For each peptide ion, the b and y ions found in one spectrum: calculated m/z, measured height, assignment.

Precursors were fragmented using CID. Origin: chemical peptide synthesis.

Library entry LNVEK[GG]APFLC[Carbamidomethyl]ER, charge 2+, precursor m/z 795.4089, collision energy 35
228.134=20 b2
304.162=30 y2
327.203=30 b3
456.245=60 b4
464.192=170 y3
567.790=80 y8++
577.276=100 y4
632.311=70 y9++
681.845=190 y10++
698.383=250 b5
708.353=20 b11++
724.345=60 y5
738.867=290 y11++
769.420=580 b6
821.397=1000 y6
866.473=20 b7
892.435=610 y7
1013.541=50 b8
1126.625=120 b9
1134.572=180 y8
1263.615=120 y9
1286.656=30 b10
1362.683=20 y10
1415.699=30 b11

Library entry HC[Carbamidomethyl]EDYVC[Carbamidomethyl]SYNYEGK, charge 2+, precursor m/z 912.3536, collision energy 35
298.097=200 b2
333.177=80 y3
427.139=50 b3
496.240=140 y4
542.166=420 b4
610.283=280 y5
705.230=280 b5
746.269=120 b11++
773.346=200 y6
804.298=810 b6
810.790=20 b12++
839.301=120 b13++
843.824=180 y13++
860.378=490 y7
964.329=300 b7
1020.409=1000 y8
1051.361=120 b8
1119.478=530 y9
1214.424=230 b9
1282.541=700 y10
1328.467=190 b10
1397.568=320 y11
1491.530=190 b11
1526.610=490 y12
1620.573=340 b12
1677.594=80 b13
1686.641=220 y13

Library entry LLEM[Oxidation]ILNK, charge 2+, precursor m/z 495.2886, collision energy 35
147.113=20 y1
227.175=240 b2
244.166=30 y4++
261.156=120 y2
356.218=40 b3
374.240=70 y3
382.205=590 y6++
438.747=90 y7++
487.324=60 y4
503.253=20 b4
616.337=80 b5
634.359=90 y5
729.422=150 b6
763.402=1000 y6
843.464=50 b7
876.486=70 y7

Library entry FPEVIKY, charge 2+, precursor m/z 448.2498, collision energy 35
182.081=150 y1
245.128=120 b2
310.176=120 y2
326.189=40 y5++
357.713=10 b6++
374.171=60 b3
374.716=1000 y6++
423.260=70 y3
473.239=60 b4
522.329=90 y4
586.324=150 b5
651.371=320 y5
714.419=180 b6
748.424=180 y6

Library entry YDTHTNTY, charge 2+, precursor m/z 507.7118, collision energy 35
182.081=230 y1
279.098=70 b2
283.129=90 y2
380.145=20 b3
397.172=20 y3
417.175=160 b7++
426.180=30 y7++
498.219=1000 y4
517.204=20 b4
618.252=30 b5
635.278=20 y5
732.295=100 b6
736.326=70 y6
833.342=350 b7
851.353=30 y7

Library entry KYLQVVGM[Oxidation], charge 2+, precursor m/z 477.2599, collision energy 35
166.053=120 y1
223.075=620 y2
292.166=40 b2
322.143=480 y3
394.737=30 b7++
405.250=170 b3
421.212=320 y4
533.308=220 b4
549.270=180 y5
632.377=540 b5
662.354=60 y6
731.445=1000 b6
788.466=120 b7

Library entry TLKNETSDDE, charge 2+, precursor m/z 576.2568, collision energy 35
215.139=320 b2
263.087=280 y2
293.663=40 b5++
343.234=50 b3
344.187=10 b6++
378.114=140 y3
445.217=20 b8++
457.277=70 b4
465.146=380 y4
469.191=10 y8++
502.730=810 b9++
525.733=100 y9++
566.194=330 y5
586.320=170 b5
687.367=500 b6
695.237=30 y6
774.399=200 b7
809.280=310 y7
889.426=290 b8
937.375=1000 y8
1004.453=320 b9
1050.459=20 y9

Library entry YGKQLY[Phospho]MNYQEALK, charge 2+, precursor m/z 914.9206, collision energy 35
260.197=20 y2
331.234=190 y3
349.187=170 b3
460.277=280 y4
477.246=490 b4
588.335=180 y5
590.330=300 b5
620.259=20 y9++
621.257=20 b9++
676.801=40 y10++
685.286=30 b10++
740.831=60 y11++
749.807=100 b11++
751.398=320 y6
785.326=220 b12++
804.878=890 y12++
833.359=870 b6
841.868=100 b13++
865.441=1000 y7
964.400=210 b7
996.482=830 y8
1078.443=170 b8
1239.512=960 y9
1241.506=170 b9
1352.596=990 y10
1369.565=120 b10
1480.654=40 y11
1498.607=160 b11
1569.644=140 b12
1665.771=40 y13
1682.728=100 b13